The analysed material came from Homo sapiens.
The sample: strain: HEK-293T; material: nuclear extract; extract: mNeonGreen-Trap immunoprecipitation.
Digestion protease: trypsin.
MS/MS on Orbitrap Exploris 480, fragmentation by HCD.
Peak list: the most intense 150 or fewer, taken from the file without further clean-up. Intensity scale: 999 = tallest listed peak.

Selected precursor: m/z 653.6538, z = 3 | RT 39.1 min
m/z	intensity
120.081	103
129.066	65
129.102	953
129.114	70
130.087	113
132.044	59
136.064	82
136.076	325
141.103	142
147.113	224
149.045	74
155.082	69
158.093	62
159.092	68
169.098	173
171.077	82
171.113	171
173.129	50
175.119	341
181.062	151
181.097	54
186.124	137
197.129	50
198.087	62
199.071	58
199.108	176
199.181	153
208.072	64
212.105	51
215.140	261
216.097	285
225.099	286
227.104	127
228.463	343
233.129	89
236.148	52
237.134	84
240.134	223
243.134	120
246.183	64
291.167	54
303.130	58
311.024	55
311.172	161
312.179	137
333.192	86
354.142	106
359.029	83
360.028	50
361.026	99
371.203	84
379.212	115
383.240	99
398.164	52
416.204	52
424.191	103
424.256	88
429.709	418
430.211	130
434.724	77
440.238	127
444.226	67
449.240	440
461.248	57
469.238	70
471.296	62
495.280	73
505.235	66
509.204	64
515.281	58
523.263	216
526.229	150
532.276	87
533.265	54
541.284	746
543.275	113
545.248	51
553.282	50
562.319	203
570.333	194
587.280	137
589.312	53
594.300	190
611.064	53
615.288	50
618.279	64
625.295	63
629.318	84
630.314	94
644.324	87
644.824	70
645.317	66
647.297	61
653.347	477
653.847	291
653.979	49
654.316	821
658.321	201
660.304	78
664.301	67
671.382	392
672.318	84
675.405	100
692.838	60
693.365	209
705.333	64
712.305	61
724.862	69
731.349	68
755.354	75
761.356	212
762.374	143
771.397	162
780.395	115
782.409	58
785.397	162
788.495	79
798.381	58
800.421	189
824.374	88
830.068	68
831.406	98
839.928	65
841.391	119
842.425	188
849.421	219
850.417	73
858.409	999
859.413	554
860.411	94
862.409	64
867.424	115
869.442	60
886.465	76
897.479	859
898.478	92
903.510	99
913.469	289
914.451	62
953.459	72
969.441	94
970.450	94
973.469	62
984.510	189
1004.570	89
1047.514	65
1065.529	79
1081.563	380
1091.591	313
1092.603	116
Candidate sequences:
  IEKEDGLTSQPGNEQWK - very high, 99%
Modified residues: none
Elemental formula: C84H131N23O31
Error: +0.7 ppm
Matched intensity: 23%
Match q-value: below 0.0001
Species: Homo sapiens
Neutral mass: 1957.940 Da
Residues whose order the peaks leave open: I1-E2, K3-G6, T8-Q10, G12-E14
Peak labels: 129.102 -> y1-H2O, 130.087 -> y1-NH3, 147.113 -> y1, 159.092 -> imm W, 215.140 -> a2, 243.134 -> b2, 333.192 -> y2, 429.709 -> y7(2+), 430.211 -> y7(2+)+i, 434.724 -> b8-H2O(2+), 444.226 -> y3-NH3, 461.248 -> y3, 644.324 -> y11(2+), 644.824 -> y11(2+)+i, 672.318 -> b6, 761.356 -> y6, 785.397 -> b7, 841.391 -> y7-NH3, 858.409 -> y7, 859.413 -> y7+i, 860.411 -> y7+2i, 969.441 -> y8-NH3, 970.450 -> y8-NH3+i